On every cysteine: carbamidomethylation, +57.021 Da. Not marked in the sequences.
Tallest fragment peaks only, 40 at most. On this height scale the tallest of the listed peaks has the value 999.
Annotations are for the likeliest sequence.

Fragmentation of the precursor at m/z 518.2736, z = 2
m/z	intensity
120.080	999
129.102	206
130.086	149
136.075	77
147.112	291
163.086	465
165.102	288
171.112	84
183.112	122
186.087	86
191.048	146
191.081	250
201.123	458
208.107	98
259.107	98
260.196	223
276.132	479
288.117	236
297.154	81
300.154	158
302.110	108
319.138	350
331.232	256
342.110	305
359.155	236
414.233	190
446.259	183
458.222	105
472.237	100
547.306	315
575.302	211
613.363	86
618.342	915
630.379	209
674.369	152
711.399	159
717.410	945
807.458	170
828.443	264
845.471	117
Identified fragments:
| m/z | ion |
|---|---|
| 147.112 | y1 +K |
| 260.196 | y2 +L |
| 331.232 | y3 +A |
| 446.259 | y4 +D |
| 547.306 | y5 +T |
| 618.342 | y6 +A |
| 717.410 | y7 +V |
| 845.471 | y8 +Q |
| 191.081 | b1 +(carb)-F |
| 319.138 | b2 +Q |
| 129.102 | y1-H2O |
| 130.086 | y1-NH3 |
| 828.443 | y8-NH3 |
| 414.233 | y8-H2O++ |
| 302.110 | b2-NH3 |
| 163.086 | a1 |
| 171.112 | int VA |
| 288.117 | int ATD |
| 300.154 | int DAL |
| 359.155 | int ATDA |
| 120.080 | immonium F |
Call: (carb)-FQVATDALK (prob. 0.99)
Modifications: carbamylation on the N-terminus | Theoretical neutral mass: 1034.5397 Da | Precursor mass error: -6.8 ppm | Matched intensity: 67% | Cleavages seen: 8 of 8 | Residues whose order the peaks leave open: none

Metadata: Sample species: Homo sapiens. Sample details: run type: fraction series; strain: HEK293; material: cells; dose: 1 mg peptide; fraction: 01. Proteolysis was carried out with trypsin. These are HCD spectra.